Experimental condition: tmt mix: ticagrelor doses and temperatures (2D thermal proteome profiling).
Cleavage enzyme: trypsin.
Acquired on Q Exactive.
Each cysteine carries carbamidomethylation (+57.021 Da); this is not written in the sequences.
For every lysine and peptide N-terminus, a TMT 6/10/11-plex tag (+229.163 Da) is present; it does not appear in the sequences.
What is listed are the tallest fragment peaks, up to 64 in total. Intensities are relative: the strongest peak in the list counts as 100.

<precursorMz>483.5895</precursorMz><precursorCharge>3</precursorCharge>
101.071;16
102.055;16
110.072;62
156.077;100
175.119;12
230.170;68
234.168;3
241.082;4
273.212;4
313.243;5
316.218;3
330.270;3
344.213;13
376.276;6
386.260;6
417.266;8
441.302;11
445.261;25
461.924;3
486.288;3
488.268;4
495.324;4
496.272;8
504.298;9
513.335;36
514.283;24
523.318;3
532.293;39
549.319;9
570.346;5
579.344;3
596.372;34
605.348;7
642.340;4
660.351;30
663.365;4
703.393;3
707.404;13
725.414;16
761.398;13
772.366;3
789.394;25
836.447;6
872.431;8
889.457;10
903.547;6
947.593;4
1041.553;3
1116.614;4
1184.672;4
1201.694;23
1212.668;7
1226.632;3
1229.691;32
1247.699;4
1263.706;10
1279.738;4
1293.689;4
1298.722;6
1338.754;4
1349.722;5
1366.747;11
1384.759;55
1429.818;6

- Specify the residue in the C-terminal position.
  That is histidine (H).

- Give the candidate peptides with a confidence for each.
  NTSQEM[Oxidation]KH
Match confidence: 99%

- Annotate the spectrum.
  y1 (156.077), intact tag (230.170), Imm-H (110.072), b3 (532.293), y2 (513.335), y3-CH4SO (596.372), b7-CH4SO (1229.691), b4 (660.351), b2 (445.261), b5 (789.394), b3-H2O (514.283), Imm-E (102.055), Imm-Q (101.071), y4-CH4SO (725.414), b1 (344.213), a5 (761.398), a3 (504.298), a2 (417.266), b6-CH4SO (872.431), b7 (1293.689), b4-H2O (642.340), y2-H2O (495.324), b5-NH3 (772.366), y7-CH4SO (1041.553), a1 (316.218)

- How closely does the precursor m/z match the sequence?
  Compared with the calculated m/z (483.5904), the error amounts to -2.0 ppm.

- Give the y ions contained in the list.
  y1 and y2.

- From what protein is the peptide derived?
  Methionine transporter MetT (metT, A0A133PW24), residues 452 to 459; the same sequence is also encoded elsewhere (other genes: 6).